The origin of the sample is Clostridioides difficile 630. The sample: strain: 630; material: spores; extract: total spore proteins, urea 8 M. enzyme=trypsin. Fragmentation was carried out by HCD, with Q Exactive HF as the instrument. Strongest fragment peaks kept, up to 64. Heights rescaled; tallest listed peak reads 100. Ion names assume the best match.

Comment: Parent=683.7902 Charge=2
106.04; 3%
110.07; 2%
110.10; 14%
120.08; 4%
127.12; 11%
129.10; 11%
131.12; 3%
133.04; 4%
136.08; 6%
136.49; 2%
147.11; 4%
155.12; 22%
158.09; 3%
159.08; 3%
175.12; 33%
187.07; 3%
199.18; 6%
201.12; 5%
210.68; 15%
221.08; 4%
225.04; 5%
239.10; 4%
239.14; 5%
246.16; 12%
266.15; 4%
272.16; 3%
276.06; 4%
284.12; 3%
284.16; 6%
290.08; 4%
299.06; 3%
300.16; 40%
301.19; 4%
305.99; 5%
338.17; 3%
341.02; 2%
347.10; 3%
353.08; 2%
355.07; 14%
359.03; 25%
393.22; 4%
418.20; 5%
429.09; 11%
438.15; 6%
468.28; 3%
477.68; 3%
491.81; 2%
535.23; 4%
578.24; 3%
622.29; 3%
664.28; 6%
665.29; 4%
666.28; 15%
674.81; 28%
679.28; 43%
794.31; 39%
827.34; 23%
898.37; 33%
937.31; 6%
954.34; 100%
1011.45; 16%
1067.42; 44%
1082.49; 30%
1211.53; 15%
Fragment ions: 175.12 y1 | 418.20 y3 | 578.24 y4 | 679.28 y5 | 794.31 y6 | 954.34 y7 | 477.68 y7²⁺ | 1067.42 y8 | 187.07 b2 | 300.16 b3 | 158.09 y1-NH3 | 937.31 y7-NH3 | 159.08 a2 | 272.16 a3 | 276.06 internal-C(cam)D | 133.04 Imm-C(cam)
Likeliest peptide: ADILC(cam)DTC(cam)NER
Conf.: almost certain, 99%
Alternative assignments: none in contention
Mods: carbamidomethylation on C5 and carbamidomethylation on C8
Chemical formula: C52H87N17O22S2
Calculated mass: 1365.5653 Da
Share of listed intensity explained: 44%
Cleavages seen: 8 of 10
From protein: Histidine--tRNA ligase (hisS, Q183H5)
Residues: 187-197
Order taken from the database: A1-D2, N9-E10